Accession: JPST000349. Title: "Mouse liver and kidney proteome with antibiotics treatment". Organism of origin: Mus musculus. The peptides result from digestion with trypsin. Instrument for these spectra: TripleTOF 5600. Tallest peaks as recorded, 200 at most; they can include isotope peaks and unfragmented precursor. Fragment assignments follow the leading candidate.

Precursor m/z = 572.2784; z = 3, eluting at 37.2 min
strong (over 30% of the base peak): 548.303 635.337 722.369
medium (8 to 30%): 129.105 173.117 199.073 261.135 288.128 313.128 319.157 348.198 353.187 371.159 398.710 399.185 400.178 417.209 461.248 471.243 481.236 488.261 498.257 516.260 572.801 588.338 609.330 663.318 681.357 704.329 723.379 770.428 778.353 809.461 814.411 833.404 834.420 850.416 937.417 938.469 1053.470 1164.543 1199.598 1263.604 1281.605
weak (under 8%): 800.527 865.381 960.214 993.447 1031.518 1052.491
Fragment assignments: 722.369 -> y7 | 635.337 -> y6 | 548.303 -> y5 | 498.257 -> b5-H2O | 778.353 -> b7 | 417.209 -> y8-NH3²⁺ | 850.416 -> y8 | 399.185 -> b4-H2O | 1281.605 -> y12-NH3 | 199.073 -> b2-H2O | 663.318 -> b6 | 516.260 -> b5 | 833.404 -> y8-NH3 | 865.381 -> b8 | 993.447 -> b9 | 1052.491 -> y10
Interpretation: ESSLVFDSQSSSISNK
Match confidence: fairly high
PTMs: none
Elemental formula: C71H115N19O30
Share of listed intensity explained: 46%
Cleavages seen: 7 of 15
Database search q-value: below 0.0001
Protein: Aminopeptidase N (Anpep, P97449)
Protein's organism: Mus musculus